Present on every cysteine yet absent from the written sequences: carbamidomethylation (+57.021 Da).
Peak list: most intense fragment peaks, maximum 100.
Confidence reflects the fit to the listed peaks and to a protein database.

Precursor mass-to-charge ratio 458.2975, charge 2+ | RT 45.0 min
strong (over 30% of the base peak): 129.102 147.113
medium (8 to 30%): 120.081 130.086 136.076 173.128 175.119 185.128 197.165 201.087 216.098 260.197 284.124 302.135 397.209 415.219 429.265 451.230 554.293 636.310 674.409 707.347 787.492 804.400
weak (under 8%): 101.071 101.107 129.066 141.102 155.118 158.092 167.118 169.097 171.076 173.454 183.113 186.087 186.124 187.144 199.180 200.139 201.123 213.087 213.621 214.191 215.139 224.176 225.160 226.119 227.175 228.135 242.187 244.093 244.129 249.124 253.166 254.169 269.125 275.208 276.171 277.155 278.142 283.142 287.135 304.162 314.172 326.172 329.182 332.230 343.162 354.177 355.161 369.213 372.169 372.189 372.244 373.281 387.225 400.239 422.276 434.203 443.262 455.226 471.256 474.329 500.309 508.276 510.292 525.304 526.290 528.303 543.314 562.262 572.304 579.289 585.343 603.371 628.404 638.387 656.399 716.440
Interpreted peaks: 147.113: y(1) +K; 260.197: y(2) +I; 373.281: y(3) +I; 474.329: y(4) +T; 603.371: y(5) +E; 674.409: y(6) +A; 787.492: y(7) +I; 242.187: b(2) +KI; 543.314: b(5) +AET; 656.399: b(6) +I; 129.102: y(1)-H2O; 130.086: y(1)-NH3; 224.176: b(2)-H2O; 225.160: b(2)-NH3; 525.304: b(5)-H2O; 526.290: b(5)-NH3; 638.387: b(6)-H2O; 101.107: a(1); 214.191: a(2); 628.404: a(6); 284.124: internal AET-H2O; 302.135: internal AET; 314.172: internal IAE; 415.219: internal IAET
First choice: KIAETIIK [0.50]; else KLAETIIK [0.50]
Measured neutral mass: 914.580 Da

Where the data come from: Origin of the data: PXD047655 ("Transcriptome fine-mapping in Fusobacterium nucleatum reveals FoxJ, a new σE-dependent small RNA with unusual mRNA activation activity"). Sample organism: Fusobacterium nucleatum subsp. nucleatum ATCC 23726. The sample: strain: ATCC 23726; material: cells; genome: NZ_CP028109.1. Peptides were generated by digestion with trypsin. MS instrument: Orbitrap Fusion | fragmentation: HCD.